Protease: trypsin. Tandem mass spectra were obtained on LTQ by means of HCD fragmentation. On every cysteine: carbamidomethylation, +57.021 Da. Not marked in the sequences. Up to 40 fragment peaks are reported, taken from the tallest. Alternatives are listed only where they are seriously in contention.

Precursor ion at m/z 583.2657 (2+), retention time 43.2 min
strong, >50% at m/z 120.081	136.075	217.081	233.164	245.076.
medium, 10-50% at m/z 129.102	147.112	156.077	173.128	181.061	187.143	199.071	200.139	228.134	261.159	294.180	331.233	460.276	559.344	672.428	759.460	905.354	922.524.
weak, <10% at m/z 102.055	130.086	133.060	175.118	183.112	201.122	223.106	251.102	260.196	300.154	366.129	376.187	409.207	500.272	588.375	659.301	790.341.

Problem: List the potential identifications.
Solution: FLDMSYDFK (prob. 0.99)

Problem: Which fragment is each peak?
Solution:
y1 147.112
y2 294.180
y3 409.207
y5 659.301
y6 790.341
b2 261.159
b3 376.187
y1-H2O 129.102
y1-NH3 130.086
a2 233.164
internal SY-CO 223.106
internal SY 251.102
internal SYD 366.129
immonium F 120.081
immonium Y 136.075
Probably co-isolated: DEYSLVEALK [z=2] - b2 245.076, y2 260.196, y3 331.233, y4 460.276, y5 559.344, y6 672.428, y7 759.460, y8 922.524